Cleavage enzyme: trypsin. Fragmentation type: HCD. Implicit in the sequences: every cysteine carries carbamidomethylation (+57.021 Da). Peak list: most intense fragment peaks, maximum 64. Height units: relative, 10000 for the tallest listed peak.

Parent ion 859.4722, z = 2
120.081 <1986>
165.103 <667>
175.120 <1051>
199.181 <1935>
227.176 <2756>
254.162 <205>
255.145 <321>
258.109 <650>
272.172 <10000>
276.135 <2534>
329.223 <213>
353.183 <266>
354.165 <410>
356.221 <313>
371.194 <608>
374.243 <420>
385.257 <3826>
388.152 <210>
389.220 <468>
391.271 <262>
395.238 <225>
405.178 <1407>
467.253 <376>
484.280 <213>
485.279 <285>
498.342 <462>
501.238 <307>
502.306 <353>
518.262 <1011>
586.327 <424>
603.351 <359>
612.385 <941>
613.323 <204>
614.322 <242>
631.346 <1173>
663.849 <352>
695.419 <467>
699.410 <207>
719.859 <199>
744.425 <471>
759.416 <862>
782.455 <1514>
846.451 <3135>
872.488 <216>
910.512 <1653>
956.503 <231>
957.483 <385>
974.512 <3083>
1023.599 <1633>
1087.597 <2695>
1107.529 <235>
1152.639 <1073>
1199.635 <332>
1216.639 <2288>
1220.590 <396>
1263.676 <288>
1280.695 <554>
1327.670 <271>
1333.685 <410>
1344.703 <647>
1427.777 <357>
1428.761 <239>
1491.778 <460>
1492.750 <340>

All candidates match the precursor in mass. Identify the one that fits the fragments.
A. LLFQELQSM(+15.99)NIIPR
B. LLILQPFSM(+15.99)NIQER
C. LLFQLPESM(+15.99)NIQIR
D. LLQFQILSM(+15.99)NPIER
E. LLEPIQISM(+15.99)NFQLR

The answer is A, LLFQELQSM(+15.99)NIIPR.

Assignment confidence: almost certain
Marked peaks:
120.08 imm. F
175.12 y1
199.18 a2
227.18 b2
254.16 y2-H2O
255.15 y2-NH3
258.11 int. QE
272.17 y2
276.14 int. FQ
353.18 int. QEL-H2O
371.19 int. QEL
374.24 b3
385.26 y3
389.22 int. LFQ
405.18 int. FQE
485.28 b4-NH3
498.34 y4
502.31 b4
518.26 int. LFQE
603.35 a5
612.39 y5
614.32 b5-NH3
631.35 b5
663.85 y11-H2O²⁺
695.42 y6-CH4SO
744.43 b6
759.42 y6
782.46 y7-CH4SO
846.45 y7
872.49 b7
910.51 y8-CH4SO
956.50 y8-H2O
957.48 y8-NH3
974.51 y8
1023.60 y9-CH4SO
1087.60 y9
1152.64 y10-CH4SO
1216.64 y10
1220.59 b10
1280.70 y11-CH4SO
1327.67 y11-NH3
1333.69 b11
1344.70 y11
1427.78 y12-CH4SO
1428.76 b12-H2O
1491.78 y12